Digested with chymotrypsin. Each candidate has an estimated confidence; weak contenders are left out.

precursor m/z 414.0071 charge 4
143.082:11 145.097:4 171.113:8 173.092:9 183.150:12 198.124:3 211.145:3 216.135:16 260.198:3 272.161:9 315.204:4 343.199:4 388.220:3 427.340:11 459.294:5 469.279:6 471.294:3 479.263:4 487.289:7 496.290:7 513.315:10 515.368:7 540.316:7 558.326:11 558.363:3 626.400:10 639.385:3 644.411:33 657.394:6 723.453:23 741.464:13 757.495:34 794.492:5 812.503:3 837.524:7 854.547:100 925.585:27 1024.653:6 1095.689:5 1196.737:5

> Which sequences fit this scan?
AAVSKTAVAPIERVKL
Estimated confidence: 99%

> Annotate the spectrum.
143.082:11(b2) 145.097:4(internal-TA-28) 171.113:8(internal-AV) 173.092:9(internal-TA) 183.150:12(internal-PI-28) 198.124:3(internal-SK-18) 211.145:3(internal-PI) 216.135:16(internal-SK) 260.198:3(y2) 272.161:9(internal-TAV) 315.204:4(internal-VSK) 343.199:4(internal-TAVA) 388.220:3(internal-SKTA) 427.340:11(?) 459.294:5(?) 469.279:6(?) 471.294:3(y13^3) 479.263:4(?) 487.289:7(?) 496.290:7(internal-PIER) 513.315:10(internal-ERVK) 515.368:7(y4) 540.316:7(b6-18) 558.326:11(b6) 558.363:3(?) 626.400:10(y5-18) 639.385:3(?) 644.411:33(y5) 657.394:6(?) 723.453:23(internal-PIERVK) 741.464:13(?) 757.495:34(y6) 794.492:5(?) 812.503:3(?) 837.524:7(y7-17) 854.547:100(y7) 925.585:27(y8) 1024.653:6(y9) 1095.689:5(y10) 1196.737:5(y11)

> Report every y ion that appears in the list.
y2, y4, y5, y6, y7, y8, y9, y10, y11 and y13.

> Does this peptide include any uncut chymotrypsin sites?
Missed sites: 0.

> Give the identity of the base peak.
The peak at m/z 854.547 belongs to y7, i.e. the last 7 residues (PIERVKL), charge 1+.

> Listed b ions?
b2 and b6.